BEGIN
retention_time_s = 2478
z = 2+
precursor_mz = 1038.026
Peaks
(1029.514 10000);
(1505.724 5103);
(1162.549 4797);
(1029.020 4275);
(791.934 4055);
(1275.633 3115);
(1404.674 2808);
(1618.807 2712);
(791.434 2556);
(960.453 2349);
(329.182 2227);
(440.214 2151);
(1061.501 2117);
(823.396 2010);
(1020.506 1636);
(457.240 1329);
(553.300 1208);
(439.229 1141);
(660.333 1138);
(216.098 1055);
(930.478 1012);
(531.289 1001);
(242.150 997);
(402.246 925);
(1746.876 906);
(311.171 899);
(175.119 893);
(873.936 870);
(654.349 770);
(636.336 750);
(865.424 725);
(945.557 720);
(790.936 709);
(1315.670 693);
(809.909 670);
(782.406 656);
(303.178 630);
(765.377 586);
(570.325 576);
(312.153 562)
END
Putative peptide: QSLQLTEITTHYEEVQR
Reliability: 99%
Next best: none
Modifications: none
Chemical formula: C89H143N25O32
Share of listed intensity explained: 84%
Protein match: Paramyosin (PSYICH_LOCUS13448, A0A9P0GES1)
Residues: 575-591
Measured neutral mass: 2074.037 Da
Order taken from the database: Q1-S2
Interpreted peaks: 1029.514 (precursor-17(2+)), 1505.724 (y12), 1162.549 (y9), 1029.020 (precursor-18(2+)), 1275.633 (y10), 1404.674 (y11), 1618.807 (y13), 960.453 (y7), 329.182 (b3), 440.214 (b4-17), 1061.501 (y8), 823.396 (y6), 457.240 (b4), 553.300 (b5-17), 439.229 (b4-18), 660.333 (y5), 216.098 (b2), 930.478 (y15(2+)), 531.289 (y4), 242.150 (int. LQ), 402.246 (y3), 1746.876 (y14), 311.171 (b3-18), 175.119 (y1), 873.936 (y14(2+)), 654.349 (b6-17), 865.424 (y14-17(2+)), 809.909 (y13(2+)), 782.406 (b7-18), 303.178 (y2), 570.325 (b5), 312.153 (b3-17)

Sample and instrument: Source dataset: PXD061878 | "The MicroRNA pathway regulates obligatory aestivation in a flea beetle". Sample source (organism): Psylliodes chrysocephalus. The sample: material: whole body, adult females (pool of 4). The protease used was trypsin. Setup: Q Exactive, HCD.